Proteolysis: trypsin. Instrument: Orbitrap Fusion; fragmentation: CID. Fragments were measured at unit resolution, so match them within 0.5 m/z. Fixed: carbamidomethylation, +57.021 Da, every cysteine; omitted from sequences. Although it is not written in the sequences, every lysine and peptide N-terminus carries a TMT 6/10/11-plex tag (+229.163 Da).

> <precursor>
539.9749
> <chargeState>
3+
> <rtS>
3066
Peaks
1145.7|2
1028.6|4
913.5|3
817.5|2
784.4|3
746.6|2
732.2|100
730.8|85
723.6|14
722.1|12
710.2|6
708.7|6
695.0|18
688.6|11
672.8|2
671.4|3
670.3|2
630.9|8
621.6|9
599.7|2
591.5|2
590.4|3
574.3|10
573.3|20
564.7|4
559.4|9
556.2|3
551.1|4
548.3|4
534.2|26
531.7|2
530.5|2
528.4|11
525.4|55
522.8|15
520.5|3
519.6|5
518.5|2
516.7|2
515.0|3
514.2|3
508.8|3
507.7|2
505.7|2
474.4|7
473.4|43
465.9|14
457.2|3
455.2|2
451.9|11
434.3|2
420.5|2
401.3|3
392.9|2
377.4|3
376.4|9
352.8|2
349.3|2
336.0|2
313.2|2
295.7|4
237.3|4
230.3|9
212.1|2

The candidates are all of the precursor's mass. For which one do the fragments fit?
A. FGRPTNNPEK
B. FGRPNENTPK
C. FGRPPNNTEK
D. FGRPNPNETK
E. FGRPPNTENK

FGRPNENTPK, option B. Matched b and y ions: 12 for A, 18 for B, 12 for C, 11 for D and 12 for E.

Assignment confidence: firm
Peak assignments:
473.4 → y2
534.2 → p-H2O+++
573.3 → b8++ or b3-NH3
522.8 → b7++
465.9 → b6++
688.6 → y4
621.6 → y9++
376.4 → y1
474.4 → y2 iso1
295.7 → b3++
237.3 → y2++
1028.6 → y7
401.3 → b5++
671.4 → y4-NH3
590.4 → b3
434.3 → b2
1145.7 → b8
817.5 → y5